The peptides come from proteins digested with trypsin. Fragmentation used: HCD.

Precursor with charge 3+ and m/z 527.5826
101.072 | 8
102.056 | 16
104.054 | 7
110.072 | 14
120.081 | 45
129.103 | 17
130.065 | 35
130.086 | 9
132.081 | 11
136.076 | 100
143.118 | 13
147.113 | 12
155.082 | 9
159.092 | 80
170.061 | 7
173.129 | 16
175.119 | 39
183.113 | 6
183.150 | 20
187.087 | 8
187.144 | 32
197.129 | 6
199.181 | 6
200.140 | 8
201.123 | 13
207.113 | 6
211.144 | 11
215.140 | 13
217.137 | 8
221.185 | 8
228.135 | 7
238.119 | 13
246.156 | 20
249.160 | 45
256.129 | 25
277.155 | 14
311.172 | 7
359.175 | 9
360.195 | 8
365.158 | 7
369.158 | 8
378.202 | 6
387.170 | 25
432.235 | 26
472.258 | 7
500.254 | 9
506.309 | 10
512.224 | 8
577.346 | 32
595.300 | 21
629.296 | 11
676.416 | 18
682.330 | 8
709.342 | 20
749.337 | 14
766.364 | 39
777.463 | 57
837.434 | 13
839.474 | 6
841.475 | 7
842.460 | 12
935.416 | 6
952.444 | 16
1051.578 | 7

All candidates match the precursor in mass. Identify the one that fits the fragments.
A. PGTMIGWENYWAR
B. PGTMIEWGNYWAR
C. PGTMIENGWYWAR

B, i.e. PGTMIEWGNYWAR. Ion types: b and y; matched: 9 for A, 12 for B and 10 for C.

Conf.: firm, 99%
Peak labels: Imm-E 102.06, Imm-M 104.05, Imm-Y 136.08, b2 155.08, Imm-W 159.09, y1 175.12, a3 228.14, b3-H2O 238.12, y2 246.16, b3 256.13, a4 359.18, b4-H2O 369.16, b4 387.17, y3 432.24, a5 472.26, b5 500.25, y4 595.30, b6 629.30, y5 709.34, y6-NH3 749.34, y6 766.36, y7-NH3 935.42, y7 952.44